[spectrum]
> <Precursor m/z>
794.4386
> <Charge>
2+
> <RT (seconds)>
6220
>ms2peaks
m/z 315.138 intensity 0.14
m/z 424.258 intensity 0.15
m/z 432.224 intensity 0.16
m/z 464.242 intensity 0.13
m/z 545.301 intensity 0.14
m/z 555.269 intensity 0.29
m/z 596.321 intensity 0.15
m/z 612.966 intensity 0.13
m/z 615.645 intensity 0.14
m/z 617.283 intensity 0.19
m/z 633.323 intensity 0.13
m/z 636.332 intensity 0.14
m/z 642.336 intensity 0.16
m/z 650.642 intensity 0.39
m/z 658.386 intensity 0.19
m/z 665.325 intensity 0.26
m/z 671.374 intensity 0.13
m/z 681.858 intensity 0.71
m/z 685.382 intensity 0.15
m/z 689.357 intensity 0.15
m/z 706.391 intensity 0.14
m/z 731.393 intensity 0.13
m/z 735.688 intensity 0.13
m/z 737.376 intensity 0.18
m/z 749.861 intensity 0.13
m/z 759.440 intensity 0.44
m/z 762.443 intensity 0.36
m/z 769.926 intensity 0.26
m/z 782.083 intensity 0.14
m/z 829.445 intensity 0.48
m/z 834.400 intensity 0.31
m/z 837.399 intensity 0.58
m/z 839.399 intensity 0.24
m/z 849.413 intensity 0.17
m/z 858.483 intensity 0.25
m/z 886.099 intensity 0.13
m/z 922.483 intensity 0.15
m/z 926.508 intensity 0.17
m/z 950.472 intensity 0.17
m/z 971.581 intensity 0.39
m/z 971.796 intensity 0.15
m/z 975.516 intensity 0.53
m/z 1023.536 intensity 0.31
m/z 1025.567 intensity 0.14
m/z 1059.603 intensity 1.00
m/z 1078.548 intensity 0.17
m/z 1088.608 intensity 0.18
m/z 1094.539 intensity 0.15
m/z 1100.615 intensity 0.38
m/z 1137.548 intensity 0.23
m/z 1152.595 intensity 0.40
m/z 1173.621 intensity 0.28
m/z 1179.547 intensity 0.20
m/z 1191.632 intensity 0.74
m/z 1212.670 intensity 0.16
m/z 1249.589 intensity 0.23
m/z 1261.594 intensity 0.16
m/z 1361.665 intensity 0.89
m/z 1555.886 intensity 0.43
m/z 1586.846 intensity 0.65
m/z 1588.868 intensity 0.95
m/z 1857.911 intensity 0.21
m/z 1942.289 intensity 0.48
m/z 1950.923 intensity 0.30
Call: VLM(ox)QELVTLIEQR
Certainty: high
Modifications: oxidation on M3 | Formula: C69H122N18O22S | Calculated mass: 1586.8702 Da | Precursor error: -4.7 ppm | Bonds covered: 6 of 12 | Protein's organism: Homo sapiens | Order taken from the database: V1-Q4, L6-V7, E11-R13
Peak identities: 432.224 [y3], 545.301 [y4], 658.386 [y5], 759.440 [y6], 971.581 [y8], 1100.615 [y9], 829.445 [b7], 1025.567 [b9-H2O], 762.443 [prec-CH4SO^2]

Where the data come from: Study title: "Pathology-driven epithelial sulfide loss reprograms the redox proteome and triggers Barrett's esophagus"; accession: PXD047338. The sample material stems from Homo sapiens. The digest was prepared with trypsin. MS/MS acquired on timsTOF Pro 2.